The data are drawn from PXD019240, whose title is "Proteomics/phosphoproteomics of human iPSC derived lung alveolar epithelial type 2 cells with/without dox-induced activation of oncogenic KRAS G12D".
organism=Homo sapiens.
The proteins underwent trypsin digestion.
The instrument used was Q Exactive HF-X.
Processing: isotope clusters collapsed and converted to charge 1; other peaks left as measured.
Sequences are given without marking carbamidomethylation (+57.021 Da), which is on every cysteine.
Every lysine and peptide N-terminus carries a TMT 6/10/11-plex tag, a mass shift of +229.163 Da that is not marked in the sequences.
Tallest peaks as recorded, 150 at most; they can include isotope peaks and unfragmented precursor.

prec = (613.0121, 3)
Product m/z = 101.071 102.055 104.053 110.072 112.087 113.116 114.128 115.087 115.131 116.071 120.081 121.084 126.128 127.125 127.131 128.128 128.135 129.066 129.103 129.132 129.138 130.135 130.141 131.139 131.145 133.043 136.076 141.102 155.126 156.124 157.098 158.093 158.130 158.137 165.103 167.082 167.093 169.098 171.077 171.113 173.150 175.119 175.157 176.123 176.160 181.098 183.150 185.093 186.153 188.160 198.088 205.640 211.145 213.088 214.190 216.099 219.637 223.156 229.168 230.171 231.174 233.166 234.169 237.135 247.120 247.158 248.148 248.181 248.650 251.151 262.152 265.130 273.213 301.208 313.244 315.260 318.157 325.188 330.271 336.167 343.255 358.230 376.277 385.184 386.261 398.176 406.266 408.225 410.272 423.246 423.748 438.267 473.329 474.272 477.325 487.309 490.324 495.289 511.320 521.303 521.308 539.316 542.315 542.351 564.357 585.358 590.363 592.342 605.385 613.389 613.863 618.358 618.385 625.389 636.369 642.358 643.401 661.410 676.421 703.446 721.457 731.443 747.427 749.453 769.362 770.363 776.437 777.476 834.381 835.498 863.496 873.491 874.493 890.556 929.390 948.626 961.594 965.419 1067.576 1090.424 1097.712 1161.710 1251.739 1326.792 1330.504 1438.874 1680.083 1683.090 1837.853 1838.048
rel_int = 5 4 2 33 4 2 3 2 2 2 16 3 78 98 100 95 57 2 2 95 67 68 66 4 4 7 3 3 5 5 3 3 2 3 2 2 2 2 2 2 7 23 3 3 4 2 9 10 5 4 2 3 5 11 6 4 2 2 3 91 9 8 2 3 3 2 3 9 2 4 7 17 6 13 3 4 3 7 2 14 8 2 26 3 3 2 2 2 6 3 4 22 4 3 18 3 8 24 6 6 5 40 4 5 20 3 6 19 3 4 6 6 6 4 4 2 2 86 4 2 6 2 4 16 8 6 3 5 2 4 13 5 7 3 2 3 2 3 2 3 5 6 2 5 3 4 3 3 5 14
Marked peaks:
y1 +K: 376.277
y2 +T: 477.325
y3 +S: 564.357
y4 +P: 661.410
y5 +D: 776.437
y6 +P: 873.491
b1 +A: 301.208
b2 +H: 438.267
b2++: 219.637
b3 +T: 539.316
b4 +P: 636.369
b5 +L: 749.453
b6 +N: 863.496
y4-H2O: 643.401
b3-H2O: 521.303
b4-H2O: 618.358
b5-H2O: 731.443
b6-H2O++: 423.246
a1: 273.213
a2: 410.272
a3: 511.320
a5: 721.457
a6: 835.498
internal HTP-H2O: 318.157
internal PLN: 325.188
internal HTP: 336.167
Imm-H: 110.072
cleaved tag: 230.171
reporter: 126.128
reporter: 127.125
reporter: 127.131
reporter: 128.128
reporter: 128.135
reporter: 129.132
reporter: 129.138
reporter: 130.135
reporter: 130.141
reporter: 131.139
reporter: 131.145
cleaved tag 13C: 231.174
Peptide call: AHTPLNTPDPSTK
Chance of being right: 0.99
Lower-ranked matches: none in contention
Modified residues: only the fixed ones
Molecular formula: C75[13C]8H135N19[15N]2O25
Theoretical neutral mass: 1836.0147 Da
Bond coverage: 12 of 12
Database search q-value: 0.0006
Source protein: Histone-lysine N-methyltransferase SETD2 (SETD2, Q9BYW2)
Location: 1851-1863
Residues the ladder does not order: none